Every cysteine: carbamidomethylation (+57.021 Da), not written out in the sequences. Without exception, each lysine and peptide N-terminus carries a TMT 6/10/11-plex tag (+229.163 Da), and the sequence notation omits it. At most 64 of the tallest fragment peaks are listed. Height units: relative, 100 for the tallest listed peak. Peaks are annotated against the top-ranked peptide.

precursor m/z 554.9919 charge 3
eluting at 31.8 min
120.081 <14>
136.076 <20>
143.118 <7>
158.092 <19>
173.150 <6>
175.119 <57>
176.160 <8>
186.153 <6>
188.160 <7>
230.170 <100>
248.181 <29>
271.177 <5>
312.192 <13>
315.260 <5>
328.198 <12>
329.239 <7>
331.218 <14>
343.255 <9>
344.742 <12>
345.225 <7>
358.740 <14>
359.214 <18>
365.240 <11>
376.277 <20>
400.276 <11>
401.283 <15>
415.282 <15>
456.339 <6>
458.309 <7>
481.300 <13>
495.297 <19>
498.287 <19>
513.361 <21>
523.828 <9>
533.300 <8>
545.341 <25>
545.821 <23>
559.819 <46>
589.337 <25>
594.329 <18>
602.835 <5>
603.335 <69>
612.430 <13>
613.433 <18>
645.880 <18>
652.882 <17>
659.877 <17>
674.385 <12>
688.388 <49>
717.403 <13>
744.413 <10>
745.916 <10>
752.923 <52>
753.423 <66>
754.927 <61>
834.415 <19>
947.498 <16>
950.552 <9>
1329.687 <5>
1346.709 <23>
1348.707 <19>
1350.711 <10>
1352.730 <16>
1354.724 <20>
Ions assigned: 175.119 y1 +R; 345.225 y3 +GL; 458.309 y4 +L; 545.341 y5 +S; 674.385 y6 +E; 834.415 y7 +C; 947.498 y8 +L; 652.882 y9 2+ +K; 359.214 b1 +E; 358.740 b2 2+ +K; 415.282 b3 2+ +L; 495.297 b4 2+ +C; 559.819 b5 2+ +E; 603.335 b6 2+ +S; 659.877 b7 2+ +L; 688.388 b8 2+ +G; 158.092 y1-NH3; 271.177 y2-NH3; 328.198 y3-NH3; 594.329 b6-H2O 2+; 331.218 a1; 230.170 tag ion
Peptide: EKLCESLGLR (high)
Formula: C66[13C]8H129N17[15N]2O21S | Error: -0.1 ppm | Matched intensity: 45% | Cleavages seen: 9 of 9 | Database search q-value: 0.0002 | Precursor neutral mass: 1661.954 Da

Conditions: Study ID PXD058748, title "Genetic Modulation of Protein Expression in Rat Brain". Origin (species): Rattus norvegicus. The sample: material: whole brain. Protease used: trypsin. Fragmentation was carried out by HCD, with Orbitrap Fusion as the instrument.